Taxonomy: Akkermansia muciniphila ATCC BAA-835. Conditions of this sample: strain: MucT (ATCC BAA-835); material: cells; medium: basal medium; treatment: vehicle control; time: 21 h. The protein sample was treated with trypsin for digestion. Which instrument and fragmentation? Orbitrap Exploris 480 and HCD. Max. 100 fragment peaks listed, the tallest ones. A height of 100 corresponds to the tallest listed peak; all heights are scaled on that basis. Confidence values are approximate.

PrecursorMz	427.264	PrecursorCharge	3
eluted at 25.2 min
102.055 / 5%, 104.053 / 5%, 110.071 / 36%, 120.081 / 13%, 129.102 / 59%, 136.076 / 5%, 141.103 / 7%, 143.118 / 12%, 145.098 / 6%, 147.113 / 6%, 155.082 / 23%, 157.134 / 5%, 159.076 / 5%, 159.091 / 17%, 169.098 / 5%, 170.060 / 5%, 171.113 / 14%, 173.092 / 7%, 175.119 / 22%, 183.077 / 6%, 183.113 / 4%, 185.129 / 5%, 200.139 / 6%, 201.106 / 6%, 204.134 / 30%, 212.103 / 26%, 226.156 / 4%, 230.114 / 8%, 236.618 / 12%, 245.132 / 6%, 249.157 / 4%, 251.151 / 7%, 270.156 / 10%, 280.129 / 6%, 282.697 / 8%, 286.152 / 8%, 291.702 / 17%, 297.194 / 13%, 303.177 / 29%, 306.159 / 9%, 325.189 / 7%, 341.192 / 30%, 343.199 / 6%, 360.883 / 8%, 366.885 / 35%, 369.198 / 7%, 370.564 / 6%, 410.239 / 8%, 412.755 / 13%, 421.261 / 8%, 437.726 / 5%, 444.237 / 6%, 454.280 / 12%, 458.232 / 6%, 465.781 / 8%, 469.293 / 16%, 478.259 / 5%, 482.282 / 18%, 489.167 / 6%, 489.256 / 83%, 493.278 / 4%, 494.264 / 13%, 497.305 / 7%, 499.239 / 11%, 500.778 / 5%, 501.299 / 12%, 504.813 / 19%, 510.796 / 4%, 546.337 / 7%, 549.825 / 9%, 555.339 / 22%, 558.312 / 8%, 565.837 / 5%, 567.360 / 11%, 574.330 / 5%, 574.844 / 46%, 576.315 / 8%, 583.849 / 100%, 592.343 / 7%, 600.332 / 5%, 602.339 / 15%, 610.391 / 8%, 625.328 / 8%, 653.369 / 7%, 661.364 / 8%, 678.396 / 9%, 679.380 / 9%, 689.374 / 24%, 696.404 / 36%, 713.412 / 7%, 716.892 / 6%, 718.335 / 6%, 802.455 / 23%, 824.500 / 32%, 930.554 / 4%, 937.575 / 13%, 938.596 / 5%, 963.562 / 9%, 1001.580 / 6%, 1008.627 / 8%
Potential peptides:
* LGTALKELLHGK: high, 99%
PTMs: none; Elemental formula: C58H102N16O16; Explained intensity: 47%; Cleavages seen: 11 of 11; Species: Akkermansia muciniphila; Precursor neutral mass: 1278.770 Da
Explained peaks: 102.055 = imm(E); 110.071 = imm(H); 129.102 = y1-H2O+; 143.118 = a2+; 147.113 = y1+; 171.113 = b2+; 204.134 = y2+; 212.103 = int. GTA-H2O; 230.114 = int. GTA; 325.189 = b4-H2O+; 341.192 = y3+; 343.199 = b4+; 370.564 = y10+++; 412.755 = y7++; 421.261 = prec-H2O+++; 454.280 = y4+; 469.293 = y8++; 493.278 = int. ELLH; 504.813 = y9++; 546.337 = y10-H2O++; 555.339 = y10++; 567.360 = y5+; 574.844 = y11-H2O++; 583.849 = y11++; 678.396 = y6-H2O+; 679.380 = y6-NH3+; 696.404 = y6+; 713.412 = b7+; 824.500 = y7+; 937.575 = y8+; 1008.627 = y9+